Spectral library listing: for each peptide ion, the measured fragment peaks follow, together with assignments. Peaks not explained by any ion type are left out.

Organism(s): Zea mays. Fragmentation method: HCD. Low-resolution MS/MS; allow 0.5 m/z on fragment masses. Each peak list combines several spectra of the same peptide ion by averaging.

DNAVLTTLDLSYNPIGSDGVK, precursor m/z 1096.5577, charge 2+
147.1;14 [y1] 212.2;12 [b2-H2O] 213.2;14 [b2-NH3] 230.1;59 [b2] 284.2;15 [b3-NH3] 301.1;100 [b3]
303.3;15 [y3] 372.3;14 [a4] 383.3;14 [b4-NH3] 400.2;50 [b4] 513.4;28 [b5] 562.3;44 [y6]
563.3;18 [y6 isotope] 596.4;13 [b6-H2O] 597.3;15 [b6-NH3] 614.4;16 [b6] 697.5;17 [b7-H2O] 754.5;16 [y8-H2O]
772.5;73 [y8] 773.5;37 [y8 isotope] 810.5;12 [b8-H2O] 886.6;30 [y9] 887.5;20 [y9 isotope] 1049.7;35 [y10]
1050.7;19 [y10 isotope] 1119.7;14 [y11-NH3] 1136.6;50 [y11] 1137.7;33 [y11 isotope] 1249.7;24 [y12] 1250.7;22 [y12 isotope]
1364.8;53 [y13] 1365.7;29 [y13 isotope] 1477.8;21 [y14] 1478.9;18 [y14 isotope] 1578.9;20 [y15] 1579.9;13 [y15 isotope]
1680.0;21 [y16] 1681.0;19 [y16 isotope]
Confidence in the match: firm, 99%

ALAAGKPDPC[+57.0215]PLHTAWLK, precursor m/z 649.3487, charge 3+
147.2;26 [y1] 157.1;100 [a2] 159.1;13 [imm W] 185.1;76 [b2] 256.2;39 [b3] 260.3;14 [y2]
327.3;14 [b4] 378.3;11 [y6^2+] 483.5;17 [y8^2+] 517.4;15 [y4] 563.5;15 [y9^2+] 612.1;64 [y10^2+]
618.5;31 [y5] 706.5;21 [b14-H2O^2+ or b8-H2O] 718.1;44 [y12^2+] 724.5;29 [b8] 725.5;13 [b8 isotope] 755.5;33 [y6]
782.2;12 [y13^2+] 810.6;25 [y14^2+] 846.2;30 [y15^2+] 881.5;35 [y16^2+] 965.6;79 [y8] 966.7;24 [y8 isotope]
1222.8;56 [y10] 1223.7;21 [y10 isotope] 1434.9;31 [y12] 1435.9;17 [y12 isotope]
Confidence in the match: firm, 99%